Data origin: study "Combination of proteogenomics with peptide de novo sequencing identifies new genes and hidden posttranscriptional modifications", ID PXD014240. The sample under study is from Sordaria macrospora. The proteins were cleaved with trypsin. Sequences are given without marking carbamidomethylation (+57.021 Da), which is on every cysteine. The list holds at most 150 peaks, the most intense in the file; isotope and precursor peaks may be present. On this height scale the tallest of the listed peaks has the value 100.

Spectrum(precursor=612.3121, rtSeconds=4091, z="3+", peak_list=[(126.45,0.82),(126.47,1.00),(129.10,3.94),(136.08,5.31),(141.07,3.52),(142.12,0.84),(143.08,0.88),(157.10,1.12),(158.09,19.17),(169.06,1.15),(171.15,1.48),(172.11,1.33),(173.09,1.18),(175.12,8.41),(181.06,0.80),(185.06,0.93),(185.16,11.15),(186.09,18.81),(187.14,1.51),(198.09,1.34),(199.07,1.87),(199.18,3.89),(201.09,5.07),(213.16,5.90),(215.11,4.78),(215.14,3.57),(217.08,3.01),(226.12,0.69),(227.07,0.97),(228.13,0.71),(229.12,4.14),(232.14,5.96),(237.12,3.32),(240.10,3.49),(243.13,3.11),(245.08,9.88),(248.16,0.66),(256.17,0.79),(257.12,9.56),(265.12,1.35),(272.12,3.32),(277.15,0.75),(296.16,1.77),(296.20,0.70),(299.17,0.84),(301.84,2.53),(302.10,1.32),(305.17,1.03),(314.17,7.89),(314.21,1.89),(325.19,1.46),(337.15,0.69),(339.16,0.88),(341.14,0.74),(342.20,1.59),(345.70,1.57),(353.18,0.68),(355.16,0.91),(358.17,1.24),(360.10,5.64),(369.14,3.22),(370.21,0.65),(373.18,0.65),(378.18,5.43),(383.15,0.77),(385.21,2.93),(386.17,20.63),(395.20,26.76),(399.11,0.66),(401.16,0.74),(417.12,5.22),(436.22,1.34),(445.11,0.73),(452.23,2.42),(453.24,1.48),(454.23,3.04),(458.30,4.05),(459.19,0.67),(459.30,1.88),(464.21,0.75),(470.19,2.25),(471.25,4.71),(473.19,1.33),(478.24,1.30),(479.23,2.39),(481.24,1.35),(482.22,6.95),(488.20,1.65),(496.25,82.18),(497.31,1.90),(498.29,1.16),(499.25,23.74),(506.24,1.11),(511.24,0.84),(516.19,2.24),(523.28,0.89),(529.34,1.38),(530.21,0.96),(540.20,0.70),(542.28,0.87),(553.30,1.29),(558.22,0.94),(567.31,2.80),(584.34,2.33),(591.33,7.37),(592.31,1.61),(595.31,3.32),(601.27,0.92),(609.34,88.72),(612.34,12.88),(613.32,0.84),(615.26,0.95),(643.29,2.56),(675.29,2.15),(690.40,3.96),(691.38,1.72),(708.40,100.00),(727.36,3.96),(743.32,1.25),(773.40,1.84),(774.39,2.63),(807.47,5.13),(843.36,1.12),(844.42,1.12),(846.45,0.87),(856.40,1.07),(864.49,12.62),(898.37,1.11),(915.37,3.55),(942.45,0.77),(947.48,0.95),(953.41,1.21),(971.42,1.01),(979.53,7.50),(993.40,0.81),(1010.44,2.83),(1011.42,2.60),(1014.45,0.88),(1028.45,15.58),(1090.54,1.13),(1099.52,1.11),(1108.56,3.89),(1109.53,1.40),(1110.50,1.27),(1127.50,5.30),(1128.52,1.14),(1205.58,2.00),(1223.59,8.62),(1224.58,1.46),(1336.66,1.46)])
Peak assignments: 175.12 y_1 +R, 232.14 y_2 +G, 395.20 y_3 +Y, 496.25 y_4 +T, 609.34 y_5 +L, 305.17 y_5^2, 708.40 y_6 +V, 807.47 y_7 +V, 864.49 y_8 +G, 1108.56 y_10 +ED, 1223.59 y_11 +D, 1336.66 y_12 +I, 186.09 b_2 +NA, 257.12 b_3 +A, 386.17 b_4 +E, 499.25 b_5 +L, 727.36 b_7 +ID, 856.40 b_8 +E, 1028.45 b_10 +DG, 215.11 y_2-17, 378.18 y_3-17, 478.24 y_4-18, 479.23 y_4-17, 591.33 y_5-18, 592.31 y_5-17, 296.16 y_5-18^2, 690.40 y_6-18, 691.38 y_6-17, 345.70 y_6-18^2, 1090.54 y_10-18, 1205.58 y_11-18, 169.06 b_2-17, 240.10 b_3-17, 369.14 b_4-17, 481.24 b_5-18, 482.22 b_5-17, 595.31 b_6-17, 1010.44 b_10-18, 1011.42 b_10-17, 1110.50 b_11-17, 158.09 a_2, 471.25 a_5, 129.10 internal GV-28, 143.08 internal AA, 157.10 internal GV, 173.09 internal AE-28, 185.16 internal VL-28, 187.14 internal LT-28, 201.09 internal AE, 213.16 internal VL, 215.14 internal LT, 217.08 internal DE-28, 227.07 internal DE-18, 237.12 internal TY-28, 243.13 internal EL, 245.08 internal DE, 256.17 internal GVV, 265.12 internal TY, 272.12 internal AAE, 296.20 internal VLT-18, 302.10 internal EDG, 314.17 internal AEL, 314.21 internal VLT, 342.20 internal LID, 360.10 internal DED, 385.21 internal AAEL, 401.16 internal EDGV, 417.12 internal DEDG, 473.19 internal IDED, 136.08 Y immonium, 1224.58 y_11+i
Candidates, best first:
* NAAELIDEDGVVLTYGR | firm
PTMs: none
Chemical formula: C79H127N21O29
Calculated monoisotopic mass: 1833.9109 Da
Share of listed intensity explained: 82%
Backbone bonds with an ion: 15 of 16
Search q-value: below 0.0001
From protein: Translation initiation factor eIF2B subunit delta (SMACR_07037, A0A8S9A0Q3)
Position in protein: 272-288
Observed mass: 1833.914 Da
Order not shown by the fragments: N1-A2